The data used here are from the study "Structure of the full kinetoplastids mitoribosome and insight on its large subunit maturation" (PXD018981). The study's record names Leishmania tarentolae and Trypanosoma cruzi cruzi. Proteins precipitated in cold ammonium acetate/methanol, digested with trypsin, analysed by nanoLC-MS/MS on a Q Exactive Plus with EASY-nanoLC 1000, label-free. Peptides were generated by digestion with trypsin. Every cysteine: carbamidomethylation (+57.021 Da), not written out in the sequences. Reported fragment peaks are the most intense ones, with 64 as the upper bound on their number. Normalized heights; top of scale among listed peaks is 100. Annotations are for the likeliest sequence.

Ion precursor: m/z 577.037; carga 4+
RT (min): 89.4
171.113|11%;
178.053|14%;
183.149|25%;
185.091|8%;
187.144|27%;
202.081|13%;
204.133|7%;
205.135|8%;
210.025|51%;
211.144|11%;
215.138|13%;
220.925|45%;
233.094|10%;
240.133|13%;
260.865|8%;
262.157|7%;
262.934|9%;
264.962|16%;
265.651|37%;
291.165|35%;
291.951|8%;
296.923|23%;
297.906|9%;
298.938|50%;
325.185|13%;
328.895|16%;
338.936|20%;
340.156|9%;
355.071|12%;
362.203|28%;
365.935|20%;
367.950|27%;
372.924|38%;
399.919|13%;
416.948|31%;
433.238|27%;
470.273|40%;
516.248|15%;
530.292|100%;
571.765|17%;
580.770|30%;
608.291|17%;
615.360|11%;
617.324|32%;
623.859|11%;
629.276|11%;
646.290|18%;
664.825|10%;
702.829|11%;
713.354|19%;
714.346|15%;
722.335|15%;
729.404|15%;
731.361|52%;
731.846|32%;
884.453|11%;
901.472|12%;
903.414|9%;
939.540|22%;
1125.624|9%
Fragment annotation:
- y6, 530.29
- y8, 731.36
- y6^2+, 265.65
- y3, 291.17
- y7, 617.32
- b9^2+, 580.77
- y4, 362.20
- y5, 433.24
- y8-18, 713.35
- b10^2+, 646.29
- b9-18^2+, 571.77
- y8-17, 714.35
- b12-18^2+, 722.34
- b8^2+, 516.25
- b2-18, 240.13
- NS internal, 202.08
- y10, 901.47
- LG internal, 171.11
- b11^2+, 702.83
- y10-17, 884.45
- TM internal, 233.09
- b3-17^2+, 185.09
- y2, 204.13
Matches: {"EKQRETMQEMLGINSPAASGK": "high"}
Chemical formula: C94H161N29O34S2
Theoretical neutral mass: 2304.1202 Da
Share of listed intensity explained: 43%
Observed mass: 2304.119 Da
Order not shown by the fragments: E1-Q8, G12-I13, G20-K21